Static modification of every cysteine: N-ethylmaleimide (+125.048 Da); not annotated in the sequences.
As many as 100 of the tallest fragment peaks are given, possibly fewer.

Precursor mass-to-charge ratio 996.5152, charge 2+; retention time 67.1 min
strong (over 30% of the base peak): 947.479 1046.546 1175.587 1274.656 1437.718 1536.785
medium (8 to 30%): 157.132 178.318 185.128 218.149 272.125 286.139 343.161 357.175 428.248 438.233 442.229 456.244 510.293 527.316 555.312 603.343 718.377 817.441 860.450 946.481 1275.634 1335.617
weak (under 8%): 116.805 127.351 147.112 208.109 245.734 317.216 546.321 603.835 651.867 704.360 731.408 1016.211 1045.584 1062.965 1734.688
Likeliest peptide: ALGDVVYVEVSEQGTQVAK (confidence 99%)
Modifications: none; Calculated mass: 1991.0211 Da; Mass error: -2.7 ppm; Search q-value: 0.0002; Order taken from the database: A1-L2, G3-D4, T15-Q16
Peak labels:
mz,ion
147.11,y1
218.15,y2
317.22,y3
546.32,y5
603.34,y6
731.41,y7
860.45,y8
947.48,y9
1046.55,y10
1175.59,y11
1274.66,y12
1437.72,y13
1536.79,y14
185.13,b2
357.18,b4
456.24,b5
555.31,b6
718.38,b7
817.44,b8
946.48,b9
428.25,y4-NH3
438.23,b5-H2O
157.13,a2
527.32,a6
272.13,int. GDV
286.14,int. LGD

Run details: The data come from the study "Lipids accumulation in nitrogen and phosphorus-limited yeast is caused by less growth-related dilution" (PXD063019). Species listed for the study: Yarrowia lipolytica and Rhodotorula toruloides. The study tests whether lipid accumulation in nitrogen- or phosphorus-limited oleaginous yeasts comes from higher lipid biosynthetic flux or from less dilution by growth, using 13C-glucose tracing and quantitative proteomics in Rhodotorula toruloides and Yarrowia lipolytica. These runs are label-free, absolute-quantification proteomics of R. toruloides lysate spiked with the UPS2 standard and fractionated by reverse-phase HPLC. Recorded for this sample: strain: IFO0880; material: cells; method: label-free data-dependent acquisition, Orbitrap Fusion Lumos. The digestion used trypsin. Fragmentation | HCD.